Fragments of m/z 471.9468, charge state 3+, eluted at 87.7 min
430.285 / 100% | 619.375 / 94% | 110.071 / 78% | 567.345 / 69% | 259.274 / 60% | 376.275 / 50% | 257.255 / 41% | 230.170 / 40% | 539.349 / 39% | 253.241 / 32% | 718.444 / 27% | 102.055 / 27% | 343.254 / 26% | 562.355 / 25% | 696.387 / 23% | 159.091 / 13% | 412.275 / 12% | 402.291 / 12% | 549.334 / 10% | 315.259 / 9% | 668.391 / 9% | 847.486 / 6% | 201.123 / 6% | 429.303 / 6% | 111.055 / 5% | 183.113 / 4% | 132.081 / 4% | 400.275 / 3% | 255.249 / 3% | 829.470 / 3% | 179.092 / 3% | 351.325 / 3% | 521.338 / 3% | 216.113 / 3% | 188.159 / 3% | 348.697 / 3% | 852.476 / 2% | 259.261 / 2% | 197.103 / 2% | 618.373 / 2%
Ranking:
1. [+229.1629]-LSHEVGWK[+229.1629], 99%
Precursor error: +0.3 ppm | From protein: Large ribosomal subunit protein uL13 (MGAL_10B071448, A0A8B6G7J5) | Species: Mytilus galloprovincialis
Peak assignments: 102.055 (imm E), 110.071 (imm H), 159.091 (imm W), 230.170 (cleaved tag), 315.259 (a1), 343.254 (b1), 348.697 (b4²⁺), 376.275 (y1), 402.291 (a2), 412.275 (b2-H2O), 430.285 (b2), 539.349 (a3), 549.334 (b3-H2O), 562.355 (y2), 567.345 (b3), 619.375 (y3), 668.391 (a4), 696.387 (b4), 718.444 (y4), 829.470 (y5-H2O), 847.486 (y5), 852.476 (b6)

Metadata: Source species: Mytilus galloprovincialis. Recorded for this sample: run type: fraction series; material: gills; mixed conditions: control, solvent control (acetone) and TDCPP 10 µg/L at 7 and 28 days; extract: high pH reversed-phase peptide fraction; fraction: fraction 6. The enzyme used for digestion was trypsin. Instrument = LTQ Orbitrap Elite.